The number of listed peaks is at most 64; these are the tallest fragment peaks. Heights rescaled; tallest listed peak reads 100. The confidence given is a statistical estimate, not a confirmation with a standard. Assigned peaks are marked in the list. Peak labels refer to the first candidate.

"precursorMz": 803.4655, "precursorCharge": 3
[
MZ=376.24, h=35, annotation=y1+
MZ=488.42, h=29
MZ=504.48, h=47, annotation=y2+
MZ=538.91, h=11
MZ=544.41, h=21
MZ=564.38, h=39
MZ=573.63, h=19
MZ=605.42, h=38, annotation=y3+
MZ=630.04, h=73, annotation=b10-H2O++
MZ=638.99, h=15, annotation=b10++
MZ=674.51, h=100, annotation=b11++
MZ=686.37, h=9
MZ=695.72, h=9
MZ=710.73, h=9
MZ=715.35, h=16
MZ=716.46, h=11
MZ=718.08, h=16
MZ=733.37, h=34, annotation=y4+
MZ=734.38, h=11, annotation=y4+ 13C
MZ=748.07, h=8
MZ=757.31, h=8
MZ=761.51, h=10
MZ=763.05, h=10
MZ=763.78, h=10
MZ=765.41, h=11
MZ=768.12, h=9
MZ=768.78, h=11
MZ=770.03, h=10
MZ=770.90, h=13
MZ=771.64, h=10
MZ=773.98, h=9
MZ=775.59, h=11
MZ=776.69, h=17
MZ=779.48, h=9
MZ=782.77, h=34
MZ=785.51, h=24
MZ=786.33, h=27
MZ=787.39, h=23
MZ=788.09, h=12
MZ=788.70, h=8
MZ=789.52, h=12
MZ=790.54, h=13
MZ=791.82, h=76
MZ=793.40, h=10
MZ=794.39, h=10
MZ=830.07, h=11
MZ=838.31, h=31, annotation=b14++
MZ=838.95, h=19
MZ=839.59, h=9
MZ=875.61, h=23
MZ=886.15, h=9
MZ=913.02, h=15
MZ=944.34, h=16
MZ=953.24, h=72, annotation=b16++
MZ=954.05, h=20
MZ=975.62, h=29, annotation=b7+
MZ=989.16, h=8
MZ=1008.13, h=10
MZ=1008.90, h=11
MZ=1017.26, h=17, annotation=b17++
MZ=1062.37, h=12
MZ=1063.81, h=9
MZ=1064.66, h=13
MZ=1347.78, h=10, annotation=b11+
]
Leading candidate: (+229.16)-DAAIYLVTSLASK(+42.01)AQTQK(+229.16) (0.90)
Modified residues: a TMT 6/10/11-plex tag on the N-terminus, acetylation on K13 and a TMT 6/10/11-plex tag on K18 | Formula: C102[13C]8H184N24[15N]2O33 | Explained intensity: 40% | Bond coverage: 7 of 17 | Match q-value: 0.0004 | Species: Homo sapiens | Order not fixed by the main ion series: D1-V7, T8-L10, S12-A14

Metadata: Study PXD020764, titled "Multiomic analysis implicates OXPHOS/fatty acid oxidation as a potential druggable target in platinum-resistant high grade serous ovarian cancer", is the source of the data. The sample was prepared from Homo sapiens. Cell lysates digested, acetyl-lysine peptides enriched with an antibody, TMT-10plex labelled with a pooled bridge channel, analysed by LC-MS/MS on an Orbitrap Fusion. Conditions of this sample: material: cells; health: high grade serous ovarian cancer; extract: acetyl-lysine peptide enrichment (acetylome); multiplexed conditions: cell line pairs (platinum-sensitive and resistant), carboplatin 8 h, 24 h or vehicle, plus bridge channel. Digestion enzyme: trypsin. Data were collected with CID fragmentation on Orbitrap Fusion. MS2 resolution: low (0.5 m/z tolerance).